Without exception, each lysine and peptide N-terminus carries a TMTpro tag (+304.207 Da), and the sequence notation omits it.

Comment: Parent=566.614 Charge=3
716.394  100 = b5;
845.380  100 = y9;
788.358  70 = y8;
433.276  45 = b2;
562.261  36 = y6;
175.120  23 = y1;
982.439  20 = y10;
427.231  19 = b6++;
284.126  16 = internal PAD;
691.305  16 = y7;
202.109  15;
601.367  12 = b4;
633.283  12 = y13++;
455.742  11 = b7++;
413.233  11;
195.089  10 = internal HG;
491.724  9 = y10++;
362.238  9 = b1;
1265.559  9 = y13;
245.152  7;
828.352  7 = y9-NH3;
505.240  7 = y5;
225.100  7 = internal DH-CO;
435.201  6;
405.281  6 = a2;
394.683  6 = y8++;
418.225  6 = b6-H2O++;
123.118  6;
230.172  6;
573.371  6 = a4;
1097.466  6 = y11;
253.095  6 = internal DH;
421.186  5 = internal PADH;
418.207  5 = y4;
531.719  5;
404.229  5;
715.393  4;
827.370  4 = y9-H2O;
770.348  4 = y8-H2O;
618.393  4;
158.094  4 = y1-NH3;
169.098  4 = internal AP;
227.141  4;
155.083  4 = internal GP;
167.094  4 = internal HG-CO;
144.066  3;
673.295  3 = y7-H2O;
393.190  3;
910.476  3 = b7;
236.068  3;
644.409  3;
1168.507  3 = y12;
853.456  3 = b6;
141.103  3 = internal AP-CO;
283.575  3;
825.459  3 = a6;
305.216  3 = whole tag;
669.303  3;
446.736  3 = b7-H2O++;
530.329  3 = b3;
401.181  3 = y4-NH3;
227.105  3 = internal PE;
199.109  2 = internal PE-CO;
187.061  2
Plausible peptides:
  GAPADHGPEGSGGER (very high)
Chemical formula: C63[13C]7H109N21[15N]2O26
Bonds covered: 12 of 14
Measured neutral mass: 1696.820 Da

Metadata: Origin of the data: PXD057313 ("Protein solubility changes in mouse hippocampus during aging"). The biological source of the sample is Mus musculus. The proteins had been digested by trypsin. Instrument: Orbitrap Exploris 480, HCD.